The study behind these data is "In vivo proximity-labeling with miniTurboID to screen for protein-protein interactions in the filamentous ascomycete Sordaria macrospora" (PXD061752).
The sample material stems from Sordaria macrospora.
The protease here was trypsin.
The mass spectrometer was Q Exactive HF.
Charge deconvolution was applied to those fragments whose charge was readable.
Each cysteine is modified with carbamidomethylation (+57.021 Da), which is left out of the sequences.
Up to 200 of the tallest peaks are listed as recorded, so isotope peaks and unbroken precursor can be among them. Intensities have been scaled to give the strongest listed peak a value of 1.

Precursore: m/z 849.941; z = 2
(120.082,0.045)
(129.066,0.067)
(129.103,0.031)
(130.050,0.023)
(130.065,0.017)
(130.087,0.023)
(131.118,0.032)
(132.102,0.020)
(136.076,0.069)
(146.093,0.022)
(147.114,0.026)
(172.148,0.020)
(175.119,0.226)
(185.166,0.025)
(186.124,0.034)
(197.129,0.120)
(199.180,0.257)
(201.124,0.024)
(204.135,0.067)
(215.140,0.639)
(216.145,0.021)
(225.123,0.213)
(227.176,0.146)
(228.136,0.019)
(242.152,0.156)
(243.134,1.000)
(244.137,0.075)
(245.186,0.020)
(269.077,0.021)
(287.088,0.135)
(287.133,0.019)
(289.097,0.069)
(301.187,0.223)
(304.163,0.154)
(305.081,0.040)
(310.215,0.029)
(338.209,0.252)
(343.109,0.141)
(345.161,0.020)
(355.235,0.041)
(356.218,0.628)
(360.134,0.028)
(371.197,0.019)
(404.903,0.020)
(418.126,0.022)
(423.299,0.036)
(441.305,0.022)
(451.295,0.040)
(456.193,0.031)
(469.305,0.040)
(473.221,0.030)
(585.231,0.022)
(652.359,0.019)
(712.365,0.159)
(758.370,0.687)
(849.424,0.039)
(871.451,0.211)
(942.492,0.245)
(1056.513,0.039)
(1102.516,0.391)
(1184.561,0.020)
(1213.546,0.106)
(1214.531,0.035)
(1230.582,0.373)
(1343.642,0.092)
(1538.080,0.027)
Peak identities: 175.119 y1 | 304.163 y2 | 758.370 y6 | 871.451 y7 | 942.492 y8 | 1102.516 y9 | 1230.582 y10 | 243.134 b2 | 356.218 b3 | 469.305 b4 | 287.133 y2-17 | 1213.546 y10-17 | 225.123 b2-18 | 338.209 b3-18 | 451.295 b4-18 | 215.140 a2 | 441.305 a4 | 199.180 internal-IL-28 | 227.176 internal-IL | 242.152 internal-IQ | 289.097 internal-QC | 345.161 internal-CAL | 355.235 internal-LIQ | 360.134 internal-QCA | 473.221 internal-IQCA | 216.145 a2 isotope | 244.137 b2 isotope
What it could be:
1) EILIQCALPS[Formyl]LEER: 0.85
2) another sequence or form: 0.15
Molecular formula: C73H123N19O25S
Monoisotopic mass: 1697.8658 Da
Share of listed intensity explained: 76%
Bonds covered: 9 of 13
Organism: Sordaria macrospora
Precursor neutral mass: 1697.867 Da
Residues the ladder does not order: E1-I2, P9-E12